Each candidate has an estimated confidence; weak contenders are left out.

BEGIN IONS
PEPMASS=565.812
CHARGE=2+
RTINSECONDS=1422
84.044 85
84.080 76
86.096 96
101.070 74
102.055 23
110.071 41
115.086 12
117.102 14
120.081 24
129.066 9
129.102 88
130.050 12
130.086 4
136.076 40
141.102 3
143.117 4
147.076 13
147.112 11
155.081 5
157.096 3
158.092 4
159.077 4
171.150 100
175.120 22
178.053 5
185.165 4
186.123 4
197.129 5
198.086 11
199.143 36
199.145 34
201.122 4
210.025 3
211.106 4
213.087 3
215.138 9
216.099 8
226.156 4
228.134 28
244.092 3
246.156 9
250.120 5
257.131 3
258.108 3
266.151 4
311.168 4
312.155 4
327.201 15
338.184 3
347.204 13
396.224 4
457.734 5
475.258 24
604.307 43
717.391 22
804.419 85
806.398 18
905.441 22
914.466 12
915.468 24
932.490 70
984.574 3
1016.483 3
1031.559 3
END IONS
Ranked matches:
#1 VVQSLEQTAR | firm
Modifications: none | Theoretical neutral mass: 1129.6091 Da | Matched intensity: 61% | Backbone bonds with an ion: 9 of 9 | Precursor neutral mass: 1129.609 Da | Stretches of unproven order: none
Identified fragments: Imm-E-18 84.04, Imm-L/I 86.10, Imm-Q 101.07, Imm-E 102.06, y1-17 158.09, a2 171.15, y1 175.12, b2 199.15, int SL 201.12, int QS 216.10, int VQ 228.13, y2 246.16, int EQ 258.11, b3 327.20, y3 347.20, b4-18 396.22, y8-18^2+ 457.73, y4 475.26, y5 604.31, y6 717.39, y7 804.42, y8-18 914.47, y8-17 915.47, y8 932.49, y9 1031.56

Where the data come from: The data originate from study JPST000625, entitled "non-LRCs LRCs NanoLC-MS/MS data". organism=Mus musculus. Digestion enzyme: trypsin. The peptides were measured on Q Exactive.